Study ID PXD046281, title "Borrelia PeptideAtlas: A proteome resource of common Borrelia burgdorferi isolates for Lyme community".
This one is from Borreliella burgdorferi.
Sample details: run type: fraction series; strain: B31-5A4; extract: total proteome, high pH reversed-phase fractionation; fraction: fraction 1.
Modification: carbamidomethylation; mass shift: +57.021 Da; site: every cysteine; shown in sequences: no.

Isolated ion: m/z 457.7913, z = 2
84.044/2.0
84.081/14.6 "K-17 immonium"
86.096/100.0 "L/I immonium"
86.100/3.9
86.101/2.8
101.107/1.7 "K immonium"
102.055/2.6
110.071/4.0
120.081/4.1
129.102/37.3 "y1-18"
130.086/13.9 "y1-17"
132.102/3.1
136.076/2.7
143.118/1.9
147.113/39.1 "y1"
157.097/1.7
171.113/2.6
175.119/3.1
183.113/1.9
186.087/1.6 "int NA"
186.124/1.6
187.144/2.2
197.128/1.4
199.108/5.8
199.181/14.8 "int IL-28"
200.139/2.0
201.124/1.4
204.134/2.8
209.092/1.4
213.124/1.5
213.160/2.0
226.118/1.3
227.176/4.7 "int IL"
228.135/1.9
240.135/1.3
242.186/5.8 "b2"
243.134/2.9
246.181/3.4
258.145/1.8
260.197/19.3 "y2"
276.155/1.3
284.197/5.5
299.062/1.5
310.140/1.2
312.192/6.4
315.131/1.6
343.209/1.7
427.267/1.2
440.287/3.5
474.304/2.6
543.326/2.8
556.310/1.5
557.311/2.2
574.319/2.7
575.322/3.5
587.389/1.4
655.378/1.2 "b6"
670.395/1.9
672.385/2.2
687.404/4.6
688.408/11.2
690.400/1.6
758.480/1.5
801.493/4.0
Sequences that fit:
1. IKN(+0.98)NAILK | low, 40%
2. IKNN(+0.98)AILK | very low, 30%
3. IKNNAILK isolated at M+1 | very low, 20%